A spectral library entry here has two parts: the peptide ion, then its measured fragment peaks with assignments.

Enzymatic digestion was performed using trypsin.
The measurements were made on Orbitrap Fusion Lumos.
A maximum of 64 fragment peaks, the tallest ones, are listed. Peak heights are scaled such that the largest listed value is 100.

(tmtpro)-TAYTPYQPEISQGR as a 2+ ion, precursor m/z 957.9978
167.0607[4%]
226.8142[31%]
226.8303[26%]
242.5148[5%]
333.6208[4%]
340.1917[5%]
376.9219[4%]
406.2609[16%] b1+
447.2307[5%] y4+
477.2975[11%] b2+
560.3141[8%] y5+
595.2905[6%]
612.3643[7%] a3+
640.3639[21%] b3+
741.4106[40%] b4+
769.3835[6%] y7-NH3+
786.4077[17%] y7+
935.9820[8%]
949.0001[10%] prec-H2O++
1078.2870[4%]
1101.5759[6%]
1129.5742[21%] b7+
1174.5789[42%] y10+
1227.8348[4%]
1275.6327[12%] y11+
1421.4446[5%]
1438.7036[12%] y12+
1509.7245[15%] y13+
1510.7559[5%]
1610.7701[6%]
1713.8323[8%]
1739.8317[6%]
1740.8481[11%] b13+
1753.8477[20%]
1754.8420[27%]
1757.8634[100%]
1785.9011[5%]
Confidence: 99%